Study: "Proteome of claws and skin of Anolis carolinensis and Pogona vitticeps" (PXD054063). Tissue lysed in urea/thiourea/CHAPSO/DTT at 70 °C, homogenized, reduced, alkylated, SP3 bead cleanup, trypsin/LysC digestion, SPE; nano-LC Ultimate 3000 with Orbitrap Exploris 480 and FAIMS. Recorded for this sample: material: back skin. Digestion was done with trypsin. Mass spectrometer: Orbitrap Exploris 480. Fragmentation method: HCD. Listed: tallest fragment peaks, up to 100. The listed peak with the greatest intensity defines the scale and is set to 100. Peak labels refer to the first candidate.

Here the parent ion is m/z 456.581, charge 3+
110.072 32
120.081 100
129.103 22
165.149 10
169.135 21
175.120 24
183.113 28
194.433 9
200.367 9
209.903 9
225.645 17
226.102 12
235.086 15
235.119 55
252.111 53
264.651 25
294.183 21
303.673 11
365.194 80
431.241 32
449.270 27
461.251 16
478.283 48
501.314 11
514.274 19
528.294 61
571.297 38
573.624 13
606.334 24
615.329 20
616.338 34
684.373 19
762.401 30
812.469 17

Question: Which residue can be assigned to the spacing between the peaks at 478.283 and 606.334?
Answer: Peak-to-peak difference 128.051; matches glutamine (Q), residue mass 128.059.

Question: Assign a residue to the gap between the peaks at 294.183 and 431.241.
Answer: The observed gap, 137.058, agrees with the residue mass of histidine (H), 137.059.

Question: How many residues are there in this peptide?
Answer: Number of residues: 11.

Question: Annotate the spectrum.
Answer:
294.183 y2
431.241 y3
528.294 y4
264.651 y4^2
615.329 y5
762.401 y6
252.111 b2
365.194 b3
478.283 b4
606.334 b5
303.673 b5^2
129.103 y1-H2O
235.086 b2-NH3
461.251 b4-NH3
235.119 internal PH
110.072 H immonium
120.081 F immonium

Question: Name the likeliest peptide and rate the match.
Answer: NHLIQFSPHFK
Probability correct: 0.99

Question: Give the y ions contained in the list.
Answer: y2, y3, y4, y5 and y6.

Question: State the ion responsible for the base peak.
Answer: The identity of the m/z 120.081 peak is F immonium: the immonium ion of phenylalanine.

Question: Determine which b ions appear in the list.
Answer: b2, b3, b4 and b5.

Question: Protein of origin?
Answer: Glycogen debranching enzyme (AGL, A0A803SN98, Anolis carolinensis), residues 864 to 874; the same sequence is also encoded elsewhere (other genes: 1).